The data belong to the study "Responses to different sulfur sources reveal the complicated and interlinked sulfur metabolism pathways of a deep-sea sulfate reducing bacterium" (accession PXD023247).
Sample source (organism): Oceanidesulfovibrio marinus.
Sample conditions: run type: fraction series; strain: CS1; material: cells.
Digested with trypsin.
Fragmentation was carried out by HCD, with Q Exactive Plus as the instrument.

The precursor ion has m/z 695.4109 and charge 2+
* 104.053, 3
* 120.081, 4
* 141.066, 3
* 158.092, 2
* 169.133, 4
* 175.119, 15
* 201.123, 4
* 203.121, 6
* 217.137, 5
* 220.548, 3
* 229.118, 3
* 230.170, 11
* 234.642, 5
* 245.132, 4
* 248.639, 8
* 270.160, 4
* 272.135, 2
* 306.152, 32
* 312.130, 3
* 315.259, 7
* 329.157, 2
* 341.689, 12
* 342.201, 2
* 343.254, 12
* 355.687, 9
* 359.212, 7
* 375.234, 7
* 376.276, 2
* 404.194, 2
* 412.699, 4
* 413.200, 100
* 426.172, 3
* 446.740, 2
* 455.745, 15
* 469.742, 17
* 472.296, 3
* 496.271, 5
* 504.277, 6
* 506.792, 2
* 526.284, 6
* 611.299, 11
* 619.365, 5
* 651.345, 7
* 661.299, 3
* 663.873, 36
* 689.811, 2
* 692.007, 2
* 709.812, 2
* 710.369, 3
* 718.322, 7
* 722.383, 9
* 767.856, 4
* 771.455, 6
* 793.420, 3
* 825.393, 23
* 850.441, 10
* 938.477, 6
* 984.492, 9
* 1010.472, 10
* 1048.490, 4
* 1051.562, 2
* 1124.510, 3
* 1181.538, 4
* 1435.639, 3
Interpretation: no reliable match
Neutral mass: 1388.807 Da